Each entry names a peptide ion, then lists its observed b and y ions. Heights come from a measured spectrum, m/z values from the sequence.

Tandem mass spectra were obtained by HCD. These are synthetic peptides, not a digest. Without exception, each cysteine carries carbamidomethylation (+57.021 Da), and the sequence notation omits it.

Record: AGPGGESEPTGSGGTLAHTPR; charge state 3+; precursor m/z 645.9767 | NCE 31
129.0659 40 b2
175.1190 33 y1
226.1186 65 b3
255.6428 48 y4++
272.1717 123 y2
283.1401 74 b4
291.1613 55 y5++
340.1616 45 b5
347.7034 32 y6++
373.2194 136 y3
398.2272 30 y7++
426.7379 30 y8++
455.2487 64 y9++
469.2041 67 b6
498.7647 57 y10++
510.2783 220 y4
527.2755 121 y11++
556.2361 23 b7
577.7993 53 y12++
581.3154 192 y5
626.3256 999 y13++
685.2787 66 b8
690.8469 67 y14++
694.3995 85 y6
734.3630 213 y15++
795.4471 42 y7
798.8843 85 y16++
827.3950 176 y17++
852.4686 58 y8
855.9057 228 y18++
881.4056 38 b20++
904.4321 45 y19++
909.4901 106 y9
996.5221 42 y10
1053.5436 103 y11
1154.5913 33 y12
1251.6440 90 y13

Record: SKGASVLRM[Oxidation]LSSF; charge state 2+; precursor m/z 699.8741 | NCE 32
166.0863 480 y1
216.1343 999 b2
253.1183 340 y2
273.1557 151 b3
340.1503 79 y3
344.1928 179 b4
400.2429 34 b8++
431.2249 70 b5
473.7606 110 b9++
530.2933 366 b6
530.3026 366 b10++
573.8186 218 b11++
600.2698 74 y5
617.3347 129 b12++
656.3581 189 y12++
756.3709 148 y6
799.4785 67 b8
869.4550 261 y7
946.5139 45 b9
968.5234 159 y8
1055.5554 430 y9
1059.5979 115 b10
1126.5925 144 y10
1146.6300 39 b11
1183.6140 929 y11

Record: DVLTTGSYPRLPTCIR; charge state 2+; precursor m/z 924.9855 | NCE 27
175.1190 235 y1
215.1026 63 b2
288.2030 31 y2
328.1867 45 b3
429.2344 66 b4
506.7897 49 y8++
646.3341 110 y5
660.3481 43 y11++
710.8719 55 y12++
759.4182 68 y6
761.3958 32 y13++
817.9378 62 y14++
867.4720 999 y15++
1090.5527 48 b10

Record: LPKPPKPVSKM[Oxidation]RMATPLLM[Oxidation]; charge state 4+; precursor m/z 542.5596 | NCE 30
166.0532 999 y1
211.1441 77 b2
279.1373 264 y2
331.2234 8 b6++
339.2391 91 b3
429.2840 10 b8++
436.2918 7 b4
489.2741 27 y4
526.6388 12 b14+++
560.3214 130 b15+++
592.6723 211 b16+++
630.3669 561 b17+++
668.0616 168 b18+++
685.3823 27 y18+++
705.3693 14 y12++
753.8957 21 y13++
839.9784 118 b15++
888.5048 29 b16++
914.9959 11 y16++
945.0468 282 b17++

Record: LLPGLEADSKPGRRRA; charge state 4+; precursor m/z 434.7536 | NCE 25
227.1754 84 b2
246.1561 1 y2
309.8580 70 y8+++
348.2003 2 y9+++
356.7199 11 y6++
371.8794 7 y10+++
414.8936 5 y11+++
420.7674 2 y7++
452.5883 12 y12+++
464.2834 39 y8++
471.5954 46 y13+++
503.9463 999 y14+++
512.7873 4 b10++
521.7969 11 y9++
541.6411 11 y15+++
557.3154 26 y10++
621.8367 29 y11++
678.3787 20 y12++
706.8895 51 y13++

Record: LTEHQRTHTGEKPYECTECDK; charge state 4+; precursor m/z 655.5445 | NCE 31
147.1128 378 y1
215.1390 241 b2
262.1397 217 y2
326.6340 100 y5++
406.6493 81 y6++
422.1704 299 y3
481.2405 80 b4
502.2570 198 b8++
505.9269 75 b13+++
551.2130 109 y4
560.2814 248 b14+++
601.2286 564 y9++
603.2956 206 b15+++
645.8129 331 b11++
652.2607 400 y5
656.6391 100 b16+++
665.2761 90 y10++
709.8604 341 b12++
713.6459 562 y17+++
733.3359 191 b18+++
758.3082 134 y12++
759.3322 983 y18+++
802.3464 999 y19+++
808.8320 402 y13++
812.2913 576 y6
825.0217 177 b20+++
836.0289 812 y20+++
904.4398 132 b15++
927.8853 115 y15++
941.3339 528 y7
1003.5068 106 b8
1104.3972 207 y8
1201.4500 735 y9